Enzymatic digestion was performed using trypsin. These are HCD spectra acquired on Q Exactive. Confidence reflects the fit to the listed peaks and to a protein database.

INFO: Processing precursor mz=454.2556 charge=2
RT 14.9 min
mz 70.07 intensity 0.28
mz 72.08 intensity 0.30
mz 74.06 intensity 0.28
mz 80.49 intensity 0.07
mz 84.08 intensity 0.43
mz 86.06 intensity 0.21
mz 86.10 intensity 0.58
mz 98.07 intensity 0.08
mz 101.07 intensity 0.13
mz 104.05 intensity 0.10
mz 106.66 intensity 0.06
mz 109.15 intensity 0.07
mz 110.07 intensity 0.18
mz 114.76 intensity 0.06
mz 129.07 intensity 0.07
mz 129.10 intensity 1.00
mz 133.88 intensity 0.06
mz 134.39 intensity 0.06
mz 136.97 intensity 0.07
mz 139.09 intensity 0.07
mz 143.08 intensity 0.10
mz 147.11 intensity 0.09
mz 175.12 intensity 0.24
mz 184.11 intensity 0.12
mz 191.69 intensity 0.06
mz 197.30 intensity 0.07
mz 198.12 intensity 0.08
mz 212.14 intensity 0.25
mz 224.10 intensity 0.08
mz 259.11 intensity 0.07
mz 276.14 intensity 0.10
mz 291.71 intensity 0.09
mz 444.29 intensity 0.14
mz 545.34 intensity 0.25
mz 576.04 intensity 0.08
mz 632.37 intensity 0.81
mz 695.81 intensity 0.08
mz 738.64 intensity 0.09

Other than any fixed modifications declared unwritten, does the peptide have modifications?
Yes, it has oxidation on M1.

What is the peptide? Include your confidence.
  M(ox)KSTGIVR (prob. 0.98)

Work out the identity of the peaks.
y6 at 632.37, immonium L/I at 86.10, immonium K-17 at 84.08, immonium V at 72.08, immonium T at 74.06, y5 at 545.34, b2-64 at 212.14, y1 at 175.12, y4 at 444.29, b2 at 276.14, immonium M at 104.05, b4-17^2 at 224.10, b2-17 at 259.11

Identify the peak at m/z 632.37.
At m/z 632.37 the ion is y6, which denotes the last 6 residues (STGIVR), charge 1+.

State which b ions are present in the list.
b2.

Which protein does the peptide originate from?
Transcriptional regulator, AbrB family (ANACAC_02541, B0MFK5, Anaerostipes caccae), residues 1 to 8.

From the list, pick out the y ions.
y1, y4, y5 and y6.